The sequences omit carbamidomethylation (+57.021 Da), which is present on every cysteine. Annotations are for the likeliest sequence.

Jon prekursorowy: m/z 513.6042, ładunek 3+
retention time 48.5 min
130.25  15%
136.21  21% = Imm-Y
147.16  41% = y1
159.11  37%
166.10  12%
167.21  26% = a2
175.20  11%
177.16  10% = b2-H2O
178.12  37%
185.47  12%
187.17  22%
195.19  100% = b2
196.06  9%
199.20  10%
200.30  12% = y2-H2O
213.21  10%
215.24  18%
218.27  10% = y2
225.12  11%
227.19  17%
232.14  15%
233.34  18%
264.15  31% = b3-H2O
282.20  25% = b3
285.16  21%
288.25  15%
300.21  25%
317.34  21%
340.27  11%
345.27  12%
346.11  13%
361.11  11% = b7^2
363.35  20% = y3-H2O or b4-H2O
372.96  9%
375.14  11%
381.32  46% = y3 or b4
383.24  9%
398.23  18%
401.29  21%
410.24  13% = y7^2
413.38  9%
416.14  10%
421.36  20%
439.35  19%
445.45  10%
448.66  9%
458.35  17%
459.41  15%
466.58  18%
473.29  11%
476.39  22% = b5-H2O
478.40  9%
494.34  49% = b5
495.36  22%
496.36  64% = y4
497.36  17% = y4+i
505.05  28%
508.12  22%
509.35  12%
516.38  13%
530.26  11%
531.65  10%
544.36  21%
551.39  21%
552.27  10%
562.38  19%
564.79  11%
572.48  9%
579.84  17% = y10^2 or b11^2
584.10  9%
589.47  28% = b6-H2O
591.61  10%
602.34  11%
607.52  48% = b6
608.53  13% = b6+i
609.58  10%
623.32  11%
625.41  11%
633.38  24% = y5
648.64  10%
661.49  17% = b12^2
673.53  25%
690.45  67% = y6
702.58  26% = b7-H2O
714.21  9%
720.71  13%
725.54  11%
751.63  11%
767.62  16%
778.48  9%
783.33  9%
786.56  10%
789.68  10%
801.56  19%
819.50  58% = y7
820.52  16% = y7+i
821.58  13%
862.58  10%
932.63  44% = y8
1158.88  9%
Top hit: GHSVLLLEGHDYAK
Certainty: very strong, 99%
Modifications: none
Calculated monoisotopic mass: 1537.7889 Da
Mass error: +1.2 ppm
Matched intensity: 45%
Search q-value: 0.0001
From protein: Glycerol-3-phosphate dehydrogenase (DR_1019, Q9RVK8)
Location: 45-58

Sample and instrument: The sample originates from Deinococcus radiodurans R1 = ATCC 13939 = DSM 20539. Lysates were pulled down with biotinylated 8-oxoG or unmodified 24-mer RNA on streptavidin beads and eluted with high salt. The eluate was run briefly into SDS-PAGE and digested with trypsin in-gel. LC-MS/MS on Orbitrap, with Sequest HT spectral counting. The sample: strain: R1 (ATCC 13939); material: whole-cell lysate; genotype: wild type; treatment: 8-oxoG-modified RNA bait; medium: TGY; time: harvested at OD600 0.8; extract: RNA affinity pull-down eluate. enzyme=trypsin. Peptides were fragmented with HCD. Expect fragment mass errors of up to 0.5 m/z.